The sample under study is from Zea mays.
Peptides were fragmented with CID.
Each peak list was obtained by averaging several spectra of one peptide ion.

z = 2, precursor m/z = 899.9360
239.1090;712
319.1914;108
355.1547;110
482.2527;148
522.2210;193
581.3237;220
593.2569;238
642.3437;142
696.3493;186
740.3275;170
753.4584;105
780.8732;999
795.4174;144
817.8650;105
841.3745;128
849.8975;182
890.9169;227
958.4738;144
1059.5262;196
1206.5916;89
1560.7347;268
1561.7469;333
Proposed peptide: THPDAAFTYVDVYTAK
Match confidence: confident
Modifications: none | Calculated mass: 1797.8574 Da | Cleavages seen: 10 of 15 | Protein's organism: Zea mays
Ions assigned: 239.11: b2, 319.19: y3, 355.15: int PDAA, 482.25: y4, 522.22: b5, 581.32: y5, 593.26: b6, 696.35: y6, 740.33: b7, 780.87: y14^2, 795.42: y7, 817.87: b15-H2O^2, 841.37: b8, 890.92: p-H2O^2, 958.47: y8, 1059.53: y9, 1206.59: y10, 1560.73: y14, 1561.75: y14 isotope